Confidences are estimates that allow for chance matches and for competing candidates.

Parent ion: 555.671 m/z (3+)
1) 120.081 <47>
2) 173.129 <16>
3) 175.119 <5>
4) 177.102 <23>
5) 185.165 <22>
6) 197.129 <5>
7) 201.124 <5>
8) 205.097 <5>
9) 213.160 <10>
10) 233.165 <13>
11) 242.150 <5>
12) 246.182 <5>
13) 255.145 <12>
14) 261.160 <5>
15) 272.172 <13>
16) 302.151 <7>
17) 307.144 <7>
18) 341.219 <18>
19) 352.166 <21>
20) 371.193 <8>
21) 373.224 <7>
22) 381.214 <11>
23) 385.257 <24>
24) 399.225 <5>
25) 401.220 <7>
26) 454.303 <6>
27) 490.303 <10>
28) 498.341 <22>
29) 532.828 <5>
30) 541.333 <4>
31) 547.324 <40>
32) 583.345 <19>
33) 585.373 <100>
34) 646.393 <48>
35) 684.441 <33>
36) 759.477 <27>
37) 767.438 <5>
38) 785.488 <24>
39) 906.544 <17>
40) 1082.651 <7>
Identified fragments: 175.119: y1+ +R; 272.172: y2+ +P; 385.257: y3+ +L; 498.341: y4+ +I; 585.373: y5+ +S; 684.441: y6+ +V; 785.488: y7+ +T; 1082.651: y10+ +PSL; 213.160: b2+ +LV; 341.219: b3+ +Q; 454.303: b4+ +L; 583.345: b5+ +E; 255.145: y2-NH3+; 532.828: y10-H2O++; 185.165: a2+; 173.129: internal SL-CO; 201.124: internal SL; 242.150: internal QL; 371.193: internal QLE; 399.225: internal PSLT
Interpretation: LVQLEPSLTVSILPR
Estimated confidence: 99%
Chemical formula: C76H133N19O22 | Intensity explained: 53% | Taxon: Pisum sativum | Stretches of unproven order: L1-V2, P6-L8

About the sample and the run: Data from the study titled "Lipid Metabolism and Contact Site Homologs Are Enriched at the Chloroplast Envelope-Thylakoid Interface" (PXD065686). The sample is from Lathyrus oleraceus. The sample: material: chloroplast membrane fraction; extract: sucrose gradient membrane fraction, in-gel tryptic digest. The enzyme used for digestion was trypsin. The experiment used Orbitrap Eclipse as its mass spectrometer.